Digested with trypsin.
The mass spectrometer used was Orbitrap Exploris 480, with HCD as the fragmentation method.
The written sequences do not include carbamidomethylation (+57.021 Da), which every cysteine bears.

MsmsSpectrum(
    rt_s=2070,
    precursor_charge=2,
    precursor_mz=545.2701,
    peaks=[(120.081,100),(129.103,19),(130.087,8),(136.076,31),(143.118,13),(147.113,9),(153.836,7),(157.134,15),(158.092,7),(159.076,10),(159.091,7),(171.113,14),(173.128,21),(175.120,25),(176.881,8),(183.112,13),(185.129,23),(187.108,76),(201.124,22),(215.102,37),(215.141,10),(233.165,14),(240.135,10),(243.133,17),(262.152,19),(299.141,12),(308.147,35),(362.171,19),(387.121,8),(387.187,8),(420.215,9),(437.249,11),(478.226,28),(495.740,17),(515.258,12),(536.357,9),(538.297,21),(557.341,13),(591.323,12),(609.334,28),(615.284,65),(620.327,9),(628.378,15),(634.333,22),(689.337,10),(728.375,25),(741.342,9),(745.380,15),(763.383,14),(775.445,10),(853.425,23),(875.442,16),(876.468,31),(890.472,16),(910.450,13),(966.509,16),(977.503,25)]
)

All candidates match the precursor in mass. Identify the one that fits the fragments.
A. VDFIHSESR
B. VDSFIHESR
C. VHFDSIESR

Candidate A, VDFIHSESR. Number of matched b and y ions: 10 for A, 5 for B and 3 for C.

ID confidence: 99%
Annotated peaks:
y(1) 175.120
y(2) 262.152
y(4) 478.226
y(5) 615.284
y(5)^2 308.147
y(6) 728.375
y(7) 875.442
y(8)^2 495.740
b(2) 215.102
b(3) 362.171
y(1)-NH3 158.092
y(5)-H2O^2 299.141
a(2) 187.108
imm F 120.081